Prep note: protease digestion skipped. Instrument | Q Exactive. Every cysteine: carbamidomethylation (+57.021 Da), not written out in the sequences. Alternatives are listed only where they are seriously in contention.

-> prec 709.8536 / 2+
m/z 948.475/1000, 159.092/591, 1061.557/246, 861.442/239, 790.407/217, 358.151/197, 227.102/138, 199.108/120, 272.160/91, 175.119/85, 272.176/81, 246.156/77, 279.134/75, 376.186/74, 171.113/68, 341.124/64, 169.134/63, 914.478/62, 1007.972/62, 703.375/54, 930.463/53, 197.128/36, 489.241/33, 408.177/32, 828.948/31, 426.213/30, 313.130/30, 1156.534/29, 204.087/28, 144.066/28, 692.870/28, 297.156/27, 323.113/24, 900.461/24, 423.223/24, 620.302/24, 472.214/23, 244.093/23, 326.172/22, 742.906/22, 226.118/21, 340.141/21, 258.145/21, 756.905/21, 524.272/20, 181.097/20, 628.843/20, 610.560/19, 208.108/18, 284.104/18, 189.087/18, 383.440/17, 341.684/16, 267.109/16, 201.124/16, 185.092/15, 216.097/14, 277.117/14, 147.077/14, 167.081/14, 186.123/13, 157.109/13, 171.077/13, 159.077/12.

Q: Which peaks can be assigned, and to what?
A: 175.119 y1 +R, 246.156 y2 +A, 489.241 y4 +NE, 703.375 y6 +TI, 790.407 y7 +S, 861.442 y8 +A, 948.475 y9 +S, 1061.557 y10 +I, 358.151 b3 +GNW, 930.463 b9, 157.109 y1-H2O, 472.214 y4-NH3, 340.141 b3-H2O, 341.124 b3-NH3, 1156.534 b11-NH3, 159.077 internal-SA, 171.077 internal-ST-H2O, 189.087 internal-ST, 201.124 internal-IS, 216.097 internal-NE-CO, 244.093 internal-NE, 272.160 internal-ISA, 159.092 immonium W

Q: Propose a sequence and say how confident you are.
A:
1) GNWISASTINEAR, probability 99%

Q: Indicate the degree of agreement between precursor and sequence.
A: Calculated m/z: 709.8548; error: -1.7 ppm.

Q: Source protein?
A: Programmed cell death protein 4 (Pdcd4, Q61823, Mus musculus), residues 42 to 54.